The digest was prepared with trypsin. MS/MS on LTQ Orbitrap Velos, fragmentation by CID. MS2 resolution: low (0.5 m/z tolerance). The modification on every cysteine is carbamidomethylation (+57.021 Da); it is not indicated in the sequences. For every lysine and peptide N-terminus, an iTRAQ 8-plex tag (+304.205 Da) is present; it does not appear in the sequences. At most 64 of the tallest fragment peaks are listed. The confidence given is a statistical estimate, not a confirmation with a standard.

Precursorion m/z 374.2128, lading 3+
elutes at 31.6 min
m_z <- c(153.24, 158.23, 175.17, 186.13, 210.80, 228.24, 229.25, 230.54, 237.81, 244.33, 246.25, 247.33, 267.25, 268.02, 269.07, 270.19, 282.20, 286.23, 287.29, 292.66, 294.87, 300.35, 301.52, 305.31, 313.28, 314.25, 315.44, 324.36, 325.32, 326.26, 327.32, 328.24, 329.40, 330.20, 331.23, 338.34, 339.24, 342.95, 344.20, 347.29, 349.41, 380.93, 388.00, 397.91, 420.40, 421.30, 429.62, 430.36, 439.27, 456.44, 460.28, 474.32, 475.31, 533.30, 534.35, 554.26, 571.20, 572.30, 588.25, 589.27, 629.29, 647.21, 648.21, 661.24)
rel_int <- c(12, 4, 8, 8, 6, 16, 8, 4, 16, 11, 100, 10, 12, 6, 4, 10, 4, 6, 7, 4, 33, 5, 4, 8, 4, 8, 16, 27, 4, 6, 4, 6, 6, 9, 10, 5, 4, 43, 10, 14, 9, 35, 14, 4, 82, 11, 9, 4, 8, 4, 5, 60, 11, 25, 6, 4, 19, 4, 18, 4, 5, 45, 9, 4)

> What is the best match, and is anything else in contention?
DLNIDAR
Probability: 0.95

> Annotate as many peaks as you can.
y_2: 246.25
b_1: 420.40
y_4: 474.32
b_3: 647.21
b_4++: 380.93
y_5++: 294.87
b_2: 533.30
y_5: 588.25
y_2-H2O: 228.24
y_4++: 237.81
b_1 M+1: 421.30
y_4 M+1: 475.31
y_3-NH3: 344.20
b_3 M+1: 648.21
y_1: 175.17
b_2 M+1: 534.35
y_5 M+1: 589.27

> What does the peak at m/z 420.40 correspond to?
The ion b_1 gives the peak at m/z 420.40; it corresponds to the first residue (D), charge 1+.

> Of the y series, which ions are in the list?
y1, y2, y4 and y5.

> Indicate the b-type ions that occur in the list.
b1, b2, b3 and b4.